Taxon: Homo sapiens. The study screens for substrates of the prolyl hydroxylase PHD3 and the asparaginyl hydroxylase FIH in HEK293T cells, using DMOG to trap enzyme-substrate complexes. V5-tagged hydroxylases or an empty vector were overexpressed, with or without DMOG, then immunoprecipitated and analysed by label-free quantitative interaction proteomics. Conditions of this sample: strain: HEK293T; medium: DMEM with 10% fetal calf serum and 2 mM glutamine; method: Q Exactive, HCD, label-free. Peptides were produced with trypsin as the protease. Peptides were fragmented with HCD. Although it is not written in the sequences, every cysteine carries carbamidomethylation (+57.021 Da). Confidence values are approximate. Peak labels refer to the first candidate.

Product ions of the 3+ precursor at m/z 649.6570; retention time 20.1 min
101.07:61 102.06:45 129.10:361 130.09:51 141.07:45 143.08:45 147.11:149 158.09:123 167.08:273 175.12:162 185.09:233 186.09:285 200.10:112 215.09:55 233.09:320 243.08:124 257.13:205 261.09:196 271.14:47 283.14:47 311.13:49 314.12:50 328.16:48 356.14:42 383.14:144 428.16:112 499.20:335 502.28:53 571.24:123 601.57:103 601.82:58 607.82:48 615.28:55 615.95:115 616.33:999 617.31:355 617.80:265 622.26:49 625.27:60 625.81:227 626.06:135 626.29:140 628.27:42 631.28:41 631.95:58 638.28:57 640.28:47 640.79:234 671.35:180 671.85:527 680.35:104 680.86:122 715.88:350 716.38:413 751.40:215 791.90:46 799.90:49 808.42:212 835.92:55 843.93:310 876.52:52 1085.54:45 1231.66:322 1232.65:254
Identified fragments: 101.07 immonium Q, 102.06 a1, 129.10 y1-H2O, 130.09 y1-NH3, 143.08 int AA, 147.11 y1, 158.09 int AN-CO, 186.09 int AN, 200.10 int AQ, 233.09 a2, 243.08 b2-H2O, 257.13 int ANA, 261.09 b2, 271.14 int AAQ, 314.12 b3-H2O, 328.16 int ANAA, 428.16 b4-H2O, 499.20 b5-H2O, 607.82 y11-NH3++, 616.33 y11++, 671.35 y12-H2O++, 671.85 y12-NH3++, 680.35 y12++, 715.88 y13++, 716.38 y13++ M+1, 751.40 y14++, 799.90 y15-NH3++, 808.42 y15++, 843.93 y16++, 876.52 y8, 1231.66 y11
ID: EMANAAQPEESTKKEGVK
Estimated confidence: 0.90
Lower-ranked matches: none found
Molecular formula: C80H135N23O31S; Theoretical neutral mass: 1945.9415 Da; Error: +3.9 ppm; Explained intensity: 63%; Cleavages seen: 8 of 17; Source protein: Zinc finger CCCH domain-containing protein 8 (ZC3H8, Q8N5P1); Location: 102-119; Neutral mass: 1945.949 Da; Order not fixed by the main ion series: E1-M2, P8-E10, S11-V17